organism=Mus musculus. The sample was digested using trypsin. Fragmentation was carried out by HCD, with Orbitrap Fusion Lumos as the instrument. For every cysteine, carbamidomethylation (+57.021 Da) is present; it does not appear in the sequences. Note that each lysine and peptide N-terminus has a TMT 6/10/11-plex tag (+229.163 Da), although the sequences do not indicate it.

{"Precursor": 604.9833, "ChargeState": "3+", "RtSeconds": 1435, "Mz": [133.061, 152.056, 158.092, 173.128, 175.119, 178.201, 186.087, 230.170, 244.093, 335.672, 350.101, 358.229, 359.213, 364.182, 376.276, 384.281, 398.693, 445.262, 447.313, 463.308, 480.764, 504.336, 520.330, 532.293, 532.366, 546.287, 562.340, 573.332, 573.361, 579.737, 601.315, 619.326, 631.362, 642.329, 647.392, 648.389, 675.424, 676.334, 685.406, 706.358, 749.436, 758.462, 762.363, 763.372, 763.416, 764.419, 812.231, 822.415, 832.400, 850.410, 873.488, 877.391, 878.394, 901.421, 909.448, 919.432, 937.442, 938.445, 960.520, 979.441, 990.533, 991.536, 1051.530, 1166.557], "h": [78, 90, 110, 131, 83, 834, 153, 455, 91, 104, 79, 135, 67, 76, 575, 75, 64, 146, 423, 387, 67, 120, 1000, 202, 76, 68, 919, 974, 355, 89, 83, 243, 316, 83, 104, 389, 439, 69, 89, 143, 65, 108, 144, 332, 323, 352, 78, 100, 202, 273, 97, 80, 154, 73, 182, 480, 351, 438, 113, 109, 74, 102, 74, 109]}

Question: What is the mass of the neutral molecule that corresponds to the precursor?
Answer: That works out to 1811.928 Da: (m/z − 1.00728) × 3.

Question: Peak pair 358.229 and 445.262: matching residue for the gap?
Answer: The spacing of 87.033 matches serine (S), whose residue mass is 87.032.

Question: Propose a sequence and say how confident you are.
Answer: QSSSSGSSIDQGSK
Est. probability: 99%

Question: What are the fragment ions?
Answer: 230.170 (intact tag) | 358.229 (b1+) | 376.276 (y1+) | 445.262 (b2+) | 463.308 (y2+) | 520.330 (y3+) | 532.293 (b3+) | 601.315 (b4-H2O+) | 619.326 (b4+) | 631.362 (y4-NH3+) | 648.389 (y4+) | 676.334 (y12-NH3++) | 706.358 (b5+) | 763.372 (b6+) | 763.416 (y5+) | 822.415 (a7+) | 832.400 (b7-H2O+) | 850.410 (b7+) | 909.448 (a8+) | 919.432 (b8-H2O+) | 937.442 (b8+)

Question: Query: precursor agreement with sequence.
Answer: The m/z calculates to 604.9828, so the error is +0.8 ppm.

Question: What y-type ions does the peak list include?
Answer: y1, y2, y3, y4 and y5.

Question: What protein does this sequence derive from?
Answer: Spartin (Spart, Q8R1X6), residues 369 to 382.